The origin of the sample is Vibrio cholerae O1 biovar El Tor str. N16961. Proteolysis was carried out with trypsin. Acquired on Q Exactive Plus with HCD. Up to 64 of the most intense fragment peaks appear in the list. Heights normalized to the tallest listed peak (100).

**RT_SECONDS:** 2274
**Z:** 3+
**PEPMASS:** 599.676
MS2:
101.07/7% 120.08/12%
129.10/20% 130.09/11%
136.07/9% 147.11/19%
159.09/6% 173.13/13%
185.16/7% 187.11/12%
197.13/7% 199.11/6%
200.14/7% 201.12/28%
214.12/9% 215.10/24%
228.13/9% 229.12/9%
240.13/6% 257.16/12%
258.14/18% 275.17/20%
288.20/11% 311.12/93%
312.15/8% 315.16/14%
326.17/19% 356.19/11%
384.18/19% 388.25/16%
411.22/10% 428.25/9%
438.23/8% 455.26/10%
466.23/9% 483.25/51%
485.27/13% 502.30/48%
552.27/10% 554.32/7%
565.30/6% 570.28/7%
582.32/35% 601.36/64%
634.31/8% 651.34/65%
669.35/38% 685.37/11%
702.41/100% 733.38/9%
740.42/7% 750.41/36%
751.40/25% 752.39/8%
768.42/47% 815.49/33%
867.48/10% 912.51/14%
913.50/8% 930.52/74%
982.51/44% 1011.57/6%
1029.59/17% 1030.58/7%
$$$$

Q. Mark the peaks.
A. 147.11 -> y1 +K; 275.17 -> y2 +Q; 388.25 -> y3 +L; 502.30 -> y4 +N; 601.36 -> y5 +V; 702.41 -> y6 +T; 815.49 -> y7 +L; 930.52 -> y8 +D; 1029.59 -> y9 +V; 197.13 -> b2 +VP; 483.25 -> b5 +TAN; 582.32 -> b6 +V; 669.35 -> b7 +S; 768.42 -> b8 +V; 867.48 -> b9 +V; 982.51 -> b10 +D; 129.10 -> y1-H2O; 130.09 -> y1-NH3; 257.16 -> y2-H2O; 258.14 -> y2-NH3; 485.27 -> y4-NH3; 912.51 -> y8-H2O; 913.50 -> y8-NH3; 1011.57 -> y9-H2O; 466.23 -> b5-NH3; 565.30 -> b6-NH3; 651.34 -> b7-H2O; 750.41 -> b8-H2O; 751.40 -> b8-NH3; 455.26 -> a5; 554.32 -> a6; 740.42 -> a8; 173.13 -> int. TV-CO; 187.11 -> int. VS; 199.11 -> int. PT; 200.14 -> int. NL-CO; 201.12 -> int. TV; 214.12 -> int. NV; 215.10 -> int. VD; 228.13 -> int. NL; 229.12 -> int. DL; 315.16 -> int. TVN; 356.19 -> int. NLQ; 384.18 -> int. PTAN; 428.25 -> int. LTVN; 570.28 -> int. PTANVS; 101.07 -> Imm-Q

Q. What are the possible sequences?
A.
  VPTANVSVVDLTVNLQK | 0.98